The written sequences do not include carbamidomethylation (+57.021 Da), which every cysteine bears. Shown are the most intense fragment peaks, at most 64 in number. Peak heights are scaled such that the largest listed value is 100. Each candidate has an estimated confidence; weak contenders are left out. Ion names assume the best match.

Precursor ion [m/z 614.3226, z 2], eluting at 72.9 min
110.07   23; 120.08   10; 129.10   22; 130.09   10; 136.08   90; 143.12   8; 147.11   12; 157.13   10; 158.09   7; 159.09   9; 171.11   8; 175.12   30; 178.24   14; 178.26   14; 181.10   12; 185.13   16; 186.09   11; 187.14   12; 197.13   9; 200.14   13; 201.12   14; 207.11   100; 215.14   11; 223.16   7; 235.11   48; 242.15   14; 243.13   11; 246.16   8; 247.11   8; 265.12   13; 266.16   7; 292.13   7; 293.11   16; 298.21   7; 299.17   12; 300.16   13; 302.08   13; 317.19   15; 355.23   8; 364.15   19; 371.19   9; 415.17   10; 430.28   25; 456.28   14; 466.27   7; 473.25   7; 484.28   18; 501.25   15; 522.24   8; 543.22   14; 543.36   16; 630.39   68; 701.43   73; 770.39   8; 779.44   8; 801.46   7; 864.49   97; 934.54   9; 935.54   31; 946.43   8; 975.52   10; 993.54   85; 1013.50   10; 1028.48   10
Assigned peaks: 136.08 = Imm-Y; 157.13 = int(LA-28); 158.09 = y1-17; 175.12 = y1; 185.13 = int(LA); 201.12 = int(SL); 207.11 = a2; 235.11 = b2; 246.16 = y2; 265.12 = int(YE-28); 293.11 = int(YE); 298.21 = int(LLA); 317.19 = y3; 364.15 = b3; 430.28 = y4; 543.36 = y5; 630.39 = y6; 701.43 = y7; 864.49 = y8; 975.52 = y9-18; 993.54 = y9
First choice: AYEYASLLAAR (99%)
Chemical formula: C56H86N14O17

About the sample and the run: The origin of the sample is Moorella thermoacetica ATCC 39073. The protein sample was treated with trypsin for digestion. The spectra come from Orbitrap Fusion Lumos, and fragmentation was by HCD.